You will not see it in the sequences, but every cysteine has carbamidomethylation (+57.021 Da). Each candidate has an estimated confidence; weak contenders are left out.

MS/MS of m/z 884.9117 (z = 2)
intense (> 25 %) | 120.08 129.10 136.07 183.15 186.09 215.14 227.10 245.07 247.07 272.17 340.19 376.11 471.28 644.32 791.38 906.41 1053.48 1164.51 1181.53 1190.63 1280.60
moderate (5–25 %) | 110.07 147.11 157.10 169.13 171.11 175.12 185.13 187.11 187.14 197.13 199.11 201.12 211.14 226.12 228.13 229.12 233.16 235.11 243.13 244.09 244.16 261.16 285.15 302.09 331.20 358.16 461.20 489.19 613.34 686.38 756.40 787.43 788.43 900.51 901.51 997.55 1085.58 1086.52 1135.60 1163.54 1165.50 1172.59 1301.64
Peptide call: MDEIVQFDFPTDSPK (0.99)
Mods: none
Monoisotopic mass: 1767.8026 Da
Precursor error: +3.6 ppm
Backbone bonds with an ion: 11 of 14
Measured neutral mass: 1767.809 Da
Peak labels: y1 +K = 147.11, y2 +P = 244.16, y3 +S = 331.20, y6 +PTD = 644.32, y7 +F = 791.38, y8 +D = 906.41, y9 +F = 1053.48, y10 +Q = 1181.53, y11 +V = 1280.60, b2 +MD = 247.07, b3 +E = 376.11, b4 +I = 489.19, y1-H2O = 129.10, y10-H2O = 1163.54, y10-NH3 = 1164.51, a4 = 461.20, internal DEI = 358.16, immonium F = 120.08

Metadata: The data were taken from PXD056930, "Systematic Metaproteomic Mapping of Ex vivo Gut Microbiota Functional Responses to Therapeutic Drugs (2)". Sample conditions: organism: human gut metagenome; material: feces (ex vivo cultured gut microbiota). Peptides were produced with trypsin as the protease. Instrument and fragmentation method: Orbitrap Exploris 480, HCD.